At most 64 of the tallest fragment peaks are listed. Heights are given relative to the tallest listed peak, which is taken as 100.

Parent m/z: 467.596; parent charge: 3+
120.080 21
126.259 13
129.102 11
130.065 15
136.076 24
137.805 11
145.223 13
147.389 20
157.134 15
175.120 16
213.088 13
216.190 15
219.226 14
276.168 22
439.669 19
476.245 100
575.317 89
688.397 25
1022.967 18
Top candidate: LALGETQLVAETR [90%]
Chemical formula: C60H105N17O21; Calculated mass: 1399.7671 Da; Explained intensity: 56%; Cleavages seen: 5 of 12; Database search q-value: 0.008; Observed mass: 1399.766 Da
Labelled peaks:
120.080 21 unknown
126.259 13 unknown
129.102 11 unknown
130.065 15 unknown
136.076 24 unknown
137.805 11 unknown
145.223 13 unknown
147.389 20 unknown
157.134 15 a2
175.120 16 y1
213.088 13 unknown
216.190 15 unknown
219.226 14 unknown
276.168 22 y2
439.669 19 unknown
476.245 100 y4
575.317 89 y5
688.397 25 y6
1022.967 18 unknown

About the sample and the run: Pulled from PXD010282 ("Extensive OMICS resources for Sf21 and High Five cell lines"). The study covers Spodoptera frugiperda and Trichoplusia ni. Sample conditions: strain: High Five; material: cells; extract: tryptic peptides, high pH reversed-phase prefractionated; method: MaxQuant Andromeda peak list, HCD FTMS. Digestion enzyme: trypsin. These are deconvoluted peaks, so an ion of higher charge, the precursor included, can appear at its 1+ m/z.